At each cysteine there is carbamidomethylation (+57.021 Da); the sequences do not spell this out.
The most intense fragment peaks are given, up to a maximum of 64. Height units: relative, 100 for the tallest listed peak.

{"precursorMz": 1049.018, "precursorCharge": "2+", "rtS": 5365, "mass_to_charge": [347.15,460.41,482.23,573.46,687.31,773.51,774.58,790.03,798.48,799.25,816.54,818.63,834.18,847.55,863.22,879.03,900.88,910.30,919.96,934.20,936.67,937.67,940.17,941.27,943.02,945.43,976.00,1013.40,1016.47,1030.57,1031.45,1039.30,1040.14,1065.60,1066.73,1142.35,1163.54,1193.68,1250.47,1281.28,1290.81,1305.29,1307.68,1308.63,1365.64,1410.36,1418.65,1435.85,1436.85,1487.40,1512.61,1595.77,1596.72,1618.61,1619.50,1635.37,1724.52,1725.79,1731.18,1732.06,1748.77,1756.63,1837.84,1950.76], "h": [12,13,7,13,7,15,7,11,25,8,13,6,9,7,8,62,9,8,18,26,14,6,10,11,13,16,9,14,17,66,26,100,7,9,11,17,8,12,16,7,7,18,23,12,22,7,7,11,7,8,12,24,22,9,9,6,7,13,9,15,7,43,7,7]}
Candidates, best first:
1) IVQPFFDSFAEEQNANIK [secure, 99%]
Molecular formula: C96H141N23O30
From protein: tRNA (guanosine(18)-2'-O)-methyltransferase (TRM3, Q07527)
Precursor neutral mass: 2096.021 Da
Annotation: 573.46 y10-H2O++ | 687.31 y6 | 798.48 y7-H2O | 816.54 y7 | 847.55 b7 | 879.03 y15++ | 934.20 b8 or y16-H2O++ | 943.02 y16++ | 945.43 y8 | 1016.47 y9 | 1163.54 y10 | 1250.47 y11 | 1365.64 y12 | 1512.61 y13 | 1756.63 y15 | 1837.84 b16 | 1950.76 b17

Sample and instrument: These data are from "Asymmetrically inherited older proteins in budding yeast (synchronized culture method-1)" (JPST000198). Organism(s): Saccharomyces cerevisiae. The study looks for older proteins that are asymmetrically kept by budding yeast mother cells during division. Cells were synchronized in G1 with alpha-factor mating pheromone, then grown through one cycle while newly made proteins were labelled with a stable isotope amino acid. Mother and daughter cells were then separated and analysed in three datasets, each split into fractions. Experimental condition: material: daughter cells; treatment: alpha-factor synchronization; time: one cell cycle after G1 release; fraction: fraction 3. Protein cleavage by trypsin. Spectra were acquired on LTQ Orbitrap. The fragment scans are low resolution (about ±0.5 m/z).